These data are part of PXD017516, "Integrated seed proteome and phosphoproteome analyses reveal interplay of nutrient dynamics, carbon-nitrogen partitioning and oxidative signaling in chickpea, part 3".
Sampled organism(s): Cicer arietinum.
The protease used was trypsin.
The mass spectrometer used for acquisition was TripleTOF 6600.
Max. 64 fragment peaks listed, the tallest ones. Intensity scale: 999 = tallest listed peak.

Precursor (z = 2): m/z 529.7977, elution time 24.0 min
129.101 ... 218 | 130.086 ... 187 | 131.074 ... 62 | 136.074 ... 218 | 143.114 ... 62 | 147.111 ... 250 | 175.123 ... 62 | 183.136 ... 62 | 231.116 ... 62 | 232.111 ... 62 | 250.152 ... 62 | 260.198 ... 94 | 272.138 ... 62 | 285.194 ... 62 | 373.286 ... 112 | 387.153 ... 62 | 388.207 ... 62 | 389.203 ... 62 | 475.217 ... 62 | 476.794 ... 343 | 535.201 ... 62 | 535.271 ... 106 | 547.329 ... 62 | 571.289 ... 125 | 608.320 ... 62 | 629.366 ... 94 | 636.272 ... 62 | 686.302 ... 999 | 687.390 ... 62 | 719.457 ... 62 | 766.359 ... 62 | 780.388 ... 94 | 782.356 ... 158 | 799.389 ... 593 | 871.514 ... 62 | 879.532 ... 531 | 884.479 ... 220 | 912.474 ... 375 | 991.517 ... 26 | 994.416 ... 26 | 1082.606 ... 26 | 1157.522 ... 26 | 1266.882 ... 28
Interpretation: RDEGIDLLK
Confidence in the match: 95%
Also possible: none close
Modified residues: none
Chemical formula: C45H79N13O16
Share of listed intensity explained: 55%
Bond coverage: 5 of 8
Protein: Stromal 70 kDa heat shock-related protein, chloroplastic (LOC101499290, A0A1S2X989)
Measured neutral mass: 1057.581 Da
Ions assigned:
y1-H2O	129.101
y1-NH3	130.086
y1	147.111
y2	260.198
b2	272.138
y3	373.286
b5	571.289
b6	686.302
b7-NH3	782.356
b7	799.389
y8-H2O	884.479
b8	912.474